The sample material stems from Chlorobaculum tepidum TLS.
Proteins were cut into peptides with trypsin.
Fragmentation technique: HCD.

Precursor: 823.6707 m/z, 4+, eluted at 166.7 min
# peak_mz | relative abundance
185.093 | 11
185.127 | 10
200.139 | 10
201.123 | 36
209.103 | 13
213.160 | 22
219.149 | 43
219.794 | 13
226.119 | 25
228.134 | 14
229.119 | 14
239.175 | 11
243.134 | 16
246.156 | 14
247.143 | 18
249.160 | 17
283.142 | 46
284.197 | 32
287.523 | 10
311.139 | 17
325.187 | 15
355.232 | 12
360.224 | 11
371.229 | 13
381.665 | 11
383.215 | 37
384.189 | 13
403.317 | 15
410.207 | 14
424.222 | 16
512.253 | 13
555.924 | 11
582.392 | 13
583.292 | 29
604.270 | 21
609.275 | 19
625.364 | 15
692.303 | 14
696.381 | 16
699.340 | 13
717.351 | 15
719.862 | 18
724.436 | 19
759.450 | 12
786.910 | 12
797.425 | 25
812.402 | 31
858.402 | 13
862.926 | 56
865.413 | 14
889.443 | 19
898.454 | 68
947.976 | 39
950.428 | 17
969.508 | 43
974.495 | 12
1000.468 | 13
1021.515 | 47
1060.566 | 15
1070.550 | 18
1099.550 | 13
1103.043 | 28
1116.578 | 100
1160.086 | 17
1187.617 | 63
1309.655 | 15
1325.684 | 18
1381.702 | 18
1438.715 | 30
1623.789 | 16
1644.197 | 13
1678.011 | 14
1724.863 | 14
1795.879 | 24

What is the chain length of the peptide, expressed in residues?
It has 32 residues.

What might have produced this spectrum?
AVLSPANTGYLYFVATGQGGHAFATTLAEHAR
Estimated confidence: 98%

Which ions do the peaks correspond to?
185.093 int(SP) | 185.127 int(LA) | 201.123 int(LS) | 209.103 int(HA) | 213.160 int(VL) | 219.149 int(FV-CO) | 246.156 y2 | 247.143 int(FV) | 283.142 y5-H2O^2+ | 284.197 b3 | 311.139 int(YF) | 371.229 b4 | 383.215 y3 | 384.189 int(PANT) | 410.207 int(YFV) | 424.222 int(LYF) | 512.253 y4 | 583.292 y5 | 604.270 int(PANTGY) | 696.381 y6 | 719.862 y14^2+ | 797.425 y7 | 812.402 y16^2+ | 862.926 y17^2+ | 889.443 y18-H2O^2+ | 898.454 y18^2+ | 947.976 y19^2+ | 969.508 y9 | 974.495 b10 | 1021.515 y20^2+ | 1070.550 b11-NH3 | 1099.550 y10-NH3 | 1103.043 y21^2+ | 1116.578 y10 | 1187.617 y11 | 1381.702 y13 | 1438.715 y14 | 1623.789 y16 | 1795.879 y18

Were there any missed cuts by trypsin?
No, none.

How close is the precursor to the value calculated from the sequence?
Calculated m/z: 823.6691; error: +2.0 ppm.